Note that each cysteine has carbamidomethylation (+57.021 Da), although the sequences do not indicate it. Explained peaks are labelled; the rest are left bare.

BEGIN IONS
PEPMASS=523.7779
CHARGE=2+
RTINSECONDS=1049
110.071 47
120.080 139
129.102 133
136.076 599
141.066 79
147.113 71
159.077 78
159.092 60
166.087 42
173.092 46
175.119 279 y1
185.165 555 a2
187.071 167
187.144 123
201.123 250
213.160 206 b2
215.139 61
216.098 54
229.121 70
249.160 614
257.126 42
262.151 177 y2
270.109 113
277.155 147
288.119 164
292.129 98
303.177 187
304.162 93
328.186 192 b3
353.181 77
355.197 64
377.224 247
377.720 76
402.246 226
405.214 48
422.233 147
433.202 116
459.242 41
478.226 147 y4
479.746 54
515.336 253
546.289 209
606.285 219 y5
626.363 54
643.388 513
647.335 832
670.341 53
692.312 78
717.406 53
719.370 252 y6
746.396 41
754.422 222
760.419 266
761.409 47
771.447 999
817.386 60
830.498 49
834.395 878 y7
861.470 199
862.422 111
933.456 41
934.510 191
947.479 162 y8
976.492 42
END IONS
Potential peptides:
1. VLDLQTDSR - confident, 99%
Modified residues: none
Elemental formula: C43H75N13O17
Theoretical neutral mass: 1045.5404 Da
Mass error: +0.8 ppm
Matched intensity: 26%
Neutral mass: 1045.541 Da

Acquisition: The sample was taken from Scophthalmus maximus. Sample details: material: liver lipid droplets; time: 48 hours post-injection; treatment: PBS injection (control). Proteins were digested with trypsin. Peptides were fragmented with HCD and the spectra were recorded on Q Exactive HF.